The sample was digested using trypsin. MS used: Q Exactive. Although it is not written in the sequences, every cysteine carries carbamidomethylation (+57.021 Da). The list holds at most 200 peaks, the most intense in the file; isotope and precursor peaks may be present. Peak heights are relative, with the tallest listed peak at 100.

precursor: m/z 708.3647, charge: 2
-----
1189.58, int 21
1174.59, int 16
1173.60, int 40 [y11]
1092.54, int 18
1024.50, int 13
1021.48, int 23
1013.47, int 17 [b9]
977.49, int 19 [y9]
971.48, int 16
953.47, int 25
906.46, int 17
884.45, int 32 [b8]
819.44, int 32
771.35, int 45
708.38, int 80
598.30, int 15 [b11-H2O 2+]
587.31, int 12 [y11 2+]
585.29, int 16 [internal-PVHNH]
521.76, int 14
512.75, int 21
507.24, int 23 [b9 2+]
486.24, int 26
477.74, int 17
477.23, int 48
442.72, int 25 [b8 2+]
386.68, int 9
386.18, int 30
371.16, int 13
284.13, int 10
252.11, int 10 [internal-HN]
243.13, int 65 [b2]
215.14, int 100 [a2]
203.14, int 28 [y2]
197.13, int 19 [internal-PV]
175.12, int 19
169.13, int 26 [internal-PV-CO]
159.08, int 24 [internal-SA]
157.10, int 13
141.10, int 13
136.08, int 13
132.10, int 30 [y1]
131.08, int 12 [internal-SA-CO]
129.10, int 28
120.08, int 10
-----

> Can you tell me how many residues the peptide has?
The peptide has 13 residues.

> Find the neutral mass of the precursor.
(m/z − 1.00728) × 2 = 1414.715 Da.

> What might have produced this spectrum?
  LEPVHNHGELSAI [near certain, 99%]

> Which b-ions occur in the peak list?
b2, b8 and b9.

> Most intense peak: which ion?
The ion observed at m/z 215.14 is a2. It represents the first 2 residues (LE), charge 1+, minus CO.

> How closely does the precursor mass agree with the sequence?
Computed m/z 708.3675, giving -4.0 ppm error.

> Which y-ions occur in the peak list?
y1, y2, y9 and y11.